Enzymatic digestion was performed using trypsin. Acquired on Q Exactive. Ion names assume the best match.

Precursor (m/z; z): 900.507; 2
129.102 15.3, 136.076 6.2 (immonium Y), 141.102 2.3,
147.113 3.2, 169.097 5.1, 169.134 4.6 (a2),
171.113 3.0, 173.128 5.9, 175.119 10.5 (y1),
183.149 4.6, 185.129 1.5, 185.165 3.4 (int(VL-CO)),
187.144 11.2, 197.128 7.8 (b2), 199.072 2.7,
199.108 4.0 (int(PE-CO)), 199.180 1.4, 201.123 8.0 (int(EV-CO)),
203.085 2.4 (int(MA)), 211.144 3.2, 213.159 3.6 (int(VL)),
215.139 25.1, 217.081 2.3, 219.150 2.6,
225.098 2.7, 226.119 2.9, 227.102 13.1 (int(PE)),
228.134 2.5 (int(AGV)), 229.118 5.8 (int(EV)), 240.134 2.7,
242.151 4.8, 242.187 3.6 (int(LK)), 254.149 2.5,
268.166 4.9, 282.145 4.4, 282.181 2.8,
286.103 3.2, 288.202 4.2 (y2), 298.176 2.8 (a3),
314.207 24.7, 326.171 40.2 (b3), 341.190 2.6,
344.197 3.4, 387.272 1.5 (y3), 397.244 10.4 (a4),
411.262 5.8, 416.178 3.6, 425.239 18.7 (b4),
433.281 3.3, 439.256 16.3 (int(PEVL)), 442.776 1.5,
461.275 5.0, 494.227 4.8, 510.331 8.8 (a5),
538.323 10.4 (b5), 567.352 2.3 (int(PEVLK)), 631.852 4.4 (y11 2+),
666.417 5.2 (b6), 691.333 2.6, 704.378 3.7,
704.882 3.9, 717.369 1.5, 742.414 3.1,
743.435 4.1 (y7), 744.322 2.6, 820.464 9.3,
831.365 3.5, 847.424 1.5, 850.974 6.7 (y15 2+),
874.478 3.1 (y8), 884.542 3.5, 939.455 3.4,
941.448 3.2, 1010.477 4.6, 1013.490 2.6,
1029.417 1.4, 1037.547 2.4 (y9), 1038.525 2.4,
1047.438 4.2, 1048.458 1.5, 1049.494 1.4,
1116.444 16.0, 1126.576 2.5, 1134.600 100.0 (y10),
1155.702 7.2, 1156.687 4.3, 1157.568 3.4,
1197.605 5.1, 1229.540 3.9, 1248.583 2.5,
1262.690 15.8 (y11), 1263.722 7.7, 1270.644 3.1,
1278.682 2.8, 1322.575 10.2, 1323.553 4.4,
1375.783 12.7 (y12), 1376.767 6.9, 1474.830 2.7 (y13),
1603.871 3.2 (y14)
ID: VPEVLKPYMAGVEVIR
P(correct): 99%
Calculated monoisotopic mass: 1799.0015 Da; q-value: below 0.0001; Neutral mass: 1798.999 Da